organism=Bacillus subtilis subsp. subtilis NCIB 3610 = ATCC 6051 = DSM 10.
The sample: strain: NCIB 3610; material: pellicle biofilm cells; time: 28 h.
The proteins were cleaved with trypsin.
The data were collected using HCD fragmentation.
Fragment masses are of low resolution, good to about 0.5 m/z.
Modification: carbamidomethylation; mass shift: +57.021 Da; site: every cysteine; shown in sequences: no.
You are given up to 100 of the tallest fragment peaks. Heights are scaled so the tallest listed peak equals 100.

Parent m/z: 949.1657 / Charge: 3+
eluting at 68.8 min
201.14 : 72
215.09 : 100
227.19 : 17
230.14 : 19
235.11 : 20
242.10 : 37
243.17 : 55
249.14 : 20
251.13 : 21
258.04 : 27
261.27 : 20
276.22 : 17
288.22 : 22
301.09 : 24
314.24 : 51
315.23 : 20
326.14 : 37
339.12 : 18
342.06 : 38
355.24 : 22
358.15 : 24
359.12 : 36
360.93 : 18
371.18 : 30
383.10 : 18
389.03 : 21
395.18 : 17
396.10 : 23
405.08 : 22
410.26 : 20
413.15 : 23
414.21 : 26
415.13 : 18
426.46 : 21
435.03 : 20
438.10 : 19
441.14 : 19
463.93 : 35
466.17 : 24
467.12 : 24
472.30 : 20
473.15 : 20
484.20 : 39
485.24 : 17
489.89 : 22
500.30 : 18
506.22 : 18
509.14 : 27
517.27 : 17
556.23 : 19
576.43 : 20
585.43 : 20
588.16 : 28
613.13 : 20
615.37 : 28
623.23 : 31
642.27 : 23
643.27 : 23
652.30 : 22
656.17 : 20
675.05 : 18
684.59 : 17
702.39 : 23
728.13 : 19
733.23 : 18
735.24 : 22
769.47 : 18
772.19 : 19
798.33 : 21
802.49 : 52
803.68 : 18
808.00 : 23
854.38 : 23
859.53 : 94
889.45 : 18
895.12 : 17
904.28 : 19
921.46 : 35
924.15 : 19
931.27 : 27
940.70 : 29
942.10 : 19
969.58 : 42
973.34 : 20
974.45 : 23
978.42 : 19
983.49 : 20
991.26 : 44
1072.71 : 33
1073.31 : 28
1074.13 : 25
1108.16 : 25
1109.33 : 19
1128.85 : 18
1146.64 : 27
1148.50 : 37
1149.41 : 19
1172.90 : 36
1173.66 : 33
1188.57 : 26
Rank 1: EITSAEAYTTAGHVLLDTLGCGILALR
Reliability: high
Alternative assignments: -
Chemical formula: C124H205N33O41S; Calculated mass: 2844.4691 Da; Mass error: +2.2 ppm; Share of listed intensity explained: 24%; Cleavages seen: 13 of 26; Protein: Citrate/2-methylcitrate dehydratase (mmgE, P45859); Residues whose order the peaks leave open: E1-I2, T3-A5, T10-L16, D17-L19, C21-G22, L26-R27
Fragment ions: 288.22 (y2) | 359.12 (y3) | 472.30 (y4) | 585.43 (y5) | 802.49 (y7) | 859.53 (y8) | 1188.57 (y11) | 940.70 (y18^2) | 991.26 (y19^2) | 1072.71 (y20^2) | 1108.16 (y21^2) | 1172.90 (y22^2) | 243.17 (b2) | 702.39 (b7) | 215.09 (a2) | 803.68 (y7+i)